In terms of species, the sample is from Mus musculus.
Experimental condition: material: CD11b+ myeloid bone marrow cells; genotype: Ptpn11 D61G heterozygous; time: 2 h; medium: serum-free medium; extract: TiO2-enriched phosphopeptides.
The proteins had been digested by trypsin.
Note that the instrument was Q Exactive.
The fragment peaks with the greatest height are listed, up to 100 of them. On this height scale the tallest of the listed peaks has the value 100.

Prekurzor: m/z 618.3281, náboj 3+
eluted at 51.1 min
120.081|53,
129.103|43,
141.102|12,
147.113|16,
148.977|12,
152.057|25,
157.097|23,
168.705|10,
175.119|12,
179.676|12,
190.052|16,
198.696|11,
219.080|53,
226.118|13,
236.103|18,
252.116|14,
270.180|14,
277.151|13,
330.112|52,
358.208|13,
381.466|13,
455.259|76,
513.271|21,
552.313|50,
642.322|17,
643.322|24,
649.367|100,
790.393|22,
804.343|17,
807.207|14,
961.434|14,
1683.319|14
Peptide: ARPTSAGGLS(ph)LLPPPPGGK
Confidence: moderate
Could also be: ARPTS(ph)AGGLSLLPPPPGGK - very weak
The doubt is over which residue is modified.
Assignments for the first candidate:
m/z 129.103: y1-H2O
m/z 147.113: y1
m/z 358.208: y4
m/z 455.259: y5
m/z 552.313: y6
m/z 642.322: b13-H2O++
m/z 649.367: y7